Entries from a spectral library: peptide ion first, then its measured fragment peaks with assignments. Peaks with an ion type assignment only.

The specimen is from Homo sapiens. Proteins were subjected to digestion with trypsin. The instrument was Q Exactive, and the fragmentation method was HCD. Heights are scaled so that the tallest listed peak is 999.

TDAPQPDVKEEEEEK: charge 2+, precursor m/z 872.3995
• '129.10': 89 = y1-H2O
• '130.09': 70 = y1-NH3
• '147.11': 140 = y1
• '169.10': 31 = internal AP
• '189.09': 56 = a2
• '198.12': 189 = internal PQ-CO
• '213.09': 69 = internal PD
• '217.08': 416 = b2
• '226.12': 882 = internal PQ
• '258.15': 109 = y2-H2O
• '276.16': 84 = y2
• '288.12': 167 = b3
• '297.16': 78 = internal APQ
• '312.15': 62 = internal PDV
• '385.17': 59 = b4
• '387.19': 53 = y3-H2O
• '405.20': 50 = y3
• '438.20': 32 = internal PQPD
• '440.25': 40 = internal PDVK
• '510.25': 29 = y8++
• '513.23': 55 = b5
• '516.23': 38 = y4-H2O
• '534.24': 63 = y4
• '569.29': 48 = internal PDVKE
• '616.29': 97 = y10++
• '645.27': 46 = y5-H2O
• '663.28': 61 = y5
• '671.81': 62 = y11-NH3++
• '672.31': 62 = y11-NH3++ M+1
• '698.33': 59 = internal PDVKEE
• '728.84': 117 = y12++
• '764.36': 71 = y13++
• '764.87': 83 = y13++ M+1
• '774.31': 46 = y6-H2O
• '792.32': 165 = y6
• '920.42': 114 = y7
• '1019.50': 188 = y8
• '1134.52': 51 = y9
• '1210.54': 38 = b11
• '1213.56': 59 = y10-H2O
• '1214.57': 80 = y10-H2O M+1
• '1231.57': 999 = y10
• '1342.61': 63 = y11-NH3
• '1359.63': 41 = y11
• '1456.68': 102 = y12
Est. probability: 99%

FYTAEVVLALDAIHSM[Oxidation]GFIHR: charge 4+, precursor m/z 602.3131
• '173.09': 278 = internal TA
• '175.12': 624 = y1
• '185.13': 430 = internal LA
• '201.09': 269 = internal AE
• '229.12': 335 = internal EV
• '283.14': 566 = a2
• '300.15': 896 = internal AEV
• '302.13': 289 = internal TAE
• '311.14': 165 = b2
• '312.18': 308 = y2
• '371.19': 526 = internal ALDA
• '401.20': 156 = internal TAEV
• '412.19': 151 = b3
• '468.74': 327 = y8-CH4SO++
• '500.74': 274 = y8++
• '592.80': 196 = y10++
• '594.25': 168 = b5-H2O
• '629.35': 229 = y5
• '650.31': 264 = y11++
• '674.86': 262 = y12-CH4SO++
• '693.32': 264 = b6-H2O
• '706.86': 240 = y12++
• '712.39': 184 = y6-CH4SO
• '776.39': 198 = y6
• '799.42': 999 = y7-CH4SO
• '810.40': 259 = b7
• '863.42': 646 = y7
• '936.48': 751 = y8-CH4SO
• '1000.48': 526 = y8
Est. probability: 99%

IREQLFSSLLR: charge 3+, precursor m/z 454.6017
• '101.07': 25 = immonium Q
• '102.06': 47 = immonium E
• '120.08': 999 = immonium F
• '158.09': 37 = y1-NH3
• '173.13': 85 = internal SL-CO
• '175.12': 202 = y1
• '199.18': 37 = internal LL-CO
• '201.12': 51 = internal SL
• '207.11': 93 = internal FS-CO
• '227.17': 29 = internal LL
• '235.11': 42 = internal FS
• '242.15': 32 = internal QL
• '253.17': 64 = b2-NH3
• '264.15': 28 = b4++
• '270.14': 54 = internal SSL-H2O
• '270.19': 43 = b2
• '271.17': 81 = y2-NH3
• '288.15': 39 = internal SSL
• '288.20': 110 = y2
• '399.23': 47 = b3
• '401.29': 62 = y3
• '488.32': 197 = y4
• '499.30': 87 = a4
• '527.29': 436 = b4
• '557.34': 40 = y5-H2O
• '575.35': 602 = y5
• '612.38': 318 = a5
• '640.38': 284 = b5
• '704.41': 35 = y6-H2O
• '722.42': 188 = y6
• '759.45': 27 = a6
• '787.45': 31 = b6
Est. probability: 99%

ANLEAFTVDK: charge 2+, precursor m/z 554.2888
• '84.05': 117 = immonium E-H2O
• '84.08': 212 = immonium K-NH3
• '86.10': 835 = immonium L/I
• '87.06': 58 = immonium N
• '102.06': 108 = immonium E
• '120.08': 237 = immonium F
• '129.10': 261 = y1-H2O
• '130.09': 105 = y1-NH3
• '147.11': 216 = y1
• '158.09': 96 = a2
• '169.06': 289 = b2-NH3
• '173.13': 118 = internal TV-CO
• '183.11': 66 = internal TV-H2O
• '186.09': 999 = b2
• '191.12': 56 = internal AF-CO
• '200.14': 141 = internal NL-CO
• '201.09': 41 = internal EA
• '201.12': 140 = internal TV
• '215.14': 145 = internal LE-CO
• '219.11': 61 = internal AF
• '228.13': 61 = internal NL
• '231.11': 49 = internal FT-H2O
• '243.13': 90 = internal LE
• '249.12': 60 = internal FT
• '262.14': 298 = y2
• '282.15': 66 = b3-NH3
• '299.17': 110 = b3
• '302.15': 98 = internal AFT-H2O
• '314.17': 60 = internal LEA
• '316.15': 53 = internal TVD
• '320.16': 140 = internal AFT
• '361.21': 144 = y3
• '462.26': 205 = y4
• '609.33': 138 = y5
• '680.36': 373 = y6
• '791.39': 64 = y7-H2O
• '809.41': 235 = y7
Est. probability: 99%